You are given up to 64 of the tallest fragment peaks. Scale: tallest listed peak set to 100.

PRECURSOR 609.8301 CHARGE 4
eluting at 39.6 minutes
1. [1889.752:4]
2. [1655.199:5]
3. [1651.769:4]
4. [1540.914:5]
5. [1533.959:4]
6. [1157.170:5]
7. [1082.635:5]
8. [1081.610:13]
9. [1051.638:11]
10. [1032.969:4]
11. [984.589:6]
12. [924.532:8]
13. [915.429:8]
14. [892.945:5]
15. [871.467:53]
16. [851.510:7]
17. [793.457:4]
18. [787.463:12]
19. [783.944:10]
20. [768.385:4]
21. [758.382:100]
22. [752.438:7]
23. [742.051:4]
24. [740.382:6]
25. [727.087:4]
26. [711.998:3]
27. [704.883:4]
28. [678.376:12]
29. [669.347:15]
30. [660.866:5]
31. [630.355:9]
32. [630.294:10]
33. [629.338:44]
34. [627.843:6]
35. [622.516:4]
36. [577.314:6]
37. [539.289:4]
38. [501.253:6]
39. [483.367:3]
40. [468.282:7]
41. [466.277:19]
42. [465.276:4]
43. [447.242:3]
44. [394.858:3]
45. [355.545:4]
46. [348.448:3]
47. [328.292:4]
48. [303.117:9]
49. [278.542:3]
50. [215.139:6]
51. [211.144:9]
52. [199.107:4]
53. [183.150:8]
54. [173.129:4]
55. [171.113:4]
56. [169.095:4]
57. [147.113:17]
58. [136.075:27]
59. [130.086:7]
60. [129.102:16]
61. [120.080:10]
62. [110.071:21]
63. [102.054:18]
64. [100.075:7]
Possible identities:
1. [Acetyl]-IRLQAYHTQTTPLIEYYRK	90%
Modified residues: acetylation on the N-terminus
Formula: C112H174N30O31
Precursor mass error: -2.0 ppm
Intensity explained: 60%
Organism: Homo sapiens
Precursor neutral mass: 2435.291 Da
Assigned peaks: 758.382 -> y5, 871.467 -> y6, 629.338 -> y4, 136.075 -> imm. Y, 110.071 -> imm. H, 466.277 -> y3, 102.054 -> imm. E, 147.113 -> y1, 129.102 -> y1-H2O, 669.347 -> b11-H2O^2+, 1081.610 -> y8, 211.144 -> int(PL), 183.150 -> int(PL-CO), 130.086 -> y1-NH3, 577.314 -> b9^2+, 740.382 -> y5-H2O, 627.843 -> b10^2+, 171.113 -> int(TP-CO), 199.107 -> int(TP)

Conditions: The sample was sourced from Homo sapiens. Proteins were proteolysed with trypsin. Peptide fragmentation: HCD.